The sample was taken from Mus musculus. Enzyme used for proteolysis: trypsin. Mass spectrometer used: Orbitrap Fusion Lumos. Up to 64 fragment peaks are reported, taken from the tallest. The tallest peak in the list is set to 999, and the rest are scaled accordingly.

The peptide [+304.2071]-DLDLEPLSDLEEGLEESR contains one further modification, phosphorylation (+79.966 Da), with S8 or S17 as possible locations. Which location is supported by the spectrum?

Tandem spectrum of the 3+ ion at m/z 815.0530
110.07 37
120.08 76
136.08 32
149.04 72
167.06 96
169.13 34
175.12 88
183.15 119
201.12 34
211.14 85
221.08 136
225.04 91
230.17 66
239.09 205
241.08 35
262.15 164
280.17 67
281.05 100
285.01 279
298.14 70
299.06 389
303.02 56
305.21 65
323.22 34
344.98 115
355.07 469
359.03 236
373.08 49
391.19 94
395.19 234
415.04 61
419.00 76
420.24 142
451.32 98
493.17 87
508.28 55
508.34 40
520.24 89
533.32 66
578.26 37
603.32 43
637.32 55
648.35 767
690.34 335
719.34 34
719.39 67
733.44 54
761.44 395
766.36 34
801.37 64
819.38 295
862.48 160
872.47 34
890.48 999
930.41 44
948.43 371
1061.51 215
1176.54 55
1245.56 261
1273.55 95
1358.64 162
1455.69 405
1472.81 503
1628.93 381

y6 at 690.34, y7 at 819.38 and y8 at 948.43 can be matched with the modification on S8, but not with it on S17. Position of the modification: S8. Written out: [+304.2071]-DLDLEPLS[+79.9663]DLEEGLEESR.

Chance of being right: 99%
Peak labels: y1 +R = 175.12; y2 +S = 262.15; y3 +E = 391.19; y4 +E = 520.24; y6 +GL = 690.34; y7 +E = 819.38; y8 +E = 948.43; y9 +L = 1061.51; y10 +D = 1176.54; b1 +[+304.2071]-D = 420.24; b2 +L = 533.32; b3 +D = 648.35; b4 +L = 761.44; b5 +E = 890.48; y7-H2O = 801.37; y8-H2O = 930.41; y11-H3PO4 = 1245.56; y12-H3PO4 = 1358.64; y13-H3PO4 = 1455.69; b5-H2O = 872.47; a4 = 733.44; a5 = 862.48; PL-CO internal = 183.15; PL internal = 211.14; PLS[+79.9663]D internal = 493.17; intact tag = 305.21